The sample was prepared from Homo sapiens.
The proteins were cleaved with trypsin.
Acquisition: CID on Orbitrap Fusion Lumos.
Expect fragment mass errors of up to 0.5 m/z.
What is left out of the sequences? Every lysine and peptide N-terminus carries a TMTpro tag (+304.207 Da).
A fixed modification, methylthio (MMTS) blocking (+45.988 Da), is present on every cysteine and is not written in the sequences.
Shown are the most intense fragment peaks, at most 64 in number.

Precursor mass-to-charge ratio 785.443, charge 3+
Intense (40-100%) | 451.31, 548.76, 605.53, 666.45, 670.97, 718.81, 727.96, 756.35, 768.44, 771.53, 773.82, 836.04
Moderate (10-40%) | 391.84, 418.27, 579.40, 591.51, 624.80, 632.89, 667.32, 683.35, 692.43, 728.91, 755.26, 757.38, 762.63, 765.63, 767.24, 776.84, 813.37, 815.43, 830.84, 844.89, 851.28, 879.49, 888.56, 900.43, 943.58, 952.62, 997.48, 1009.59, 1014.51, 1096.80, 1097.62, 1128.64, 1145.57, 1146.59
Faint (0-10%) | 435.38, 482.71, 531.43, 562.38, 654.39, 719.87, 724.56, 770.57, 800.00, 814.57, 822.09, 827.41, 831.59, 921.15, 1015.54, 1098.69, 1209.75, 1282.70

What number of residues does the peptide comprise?
Its length is 15 residues.

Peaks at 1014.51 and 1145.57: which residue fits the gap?
The distance between the peaks is 131.06, which fits the residue mass of methionine (M), 131.04.

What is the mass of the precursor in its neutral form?
2353.307 Da = 3 × (m/z − 1.00728).

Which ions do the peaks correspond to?
451.31 y1 +K, 579.40 y2 +Q, 666.45 y3 +S, 813.37 y4 +F, 900.43 y5 +S, 1014.51 y6 +N, 1145.57 y7 +M, 851.28 y12²⁺, 418.27 b1 +I, 654.39 b3 +VH, 391.84 b4²⁺ +Q, 435.38 b5²⁺ +S, 548.76 b7²⁺ +LN, 1209.75 b8 +I, 605.53 b8²⁺, 670.97 b9²⁺ +M, 727.96 b10²⁺ +N, 771.53 b11²⁺ +S, 844.89 b12²⁺ +F, 888.56 b13²⁺ +S, 952.62 b14²⁺ +Q, 562.38 y2-NH3, 997.48 y6-NH3, 762.63 b11-H2O²⁺, 836.04 b12-H2O²⁺, 879.49 b13-H2O²⁺, 943.58 b14-H2O²⁺, 667.32 y3+i, 1015.54 y6+i, 1146.59 y7+i

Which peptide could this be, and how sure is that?
* IVHQSLNIMNSFSQK, 99%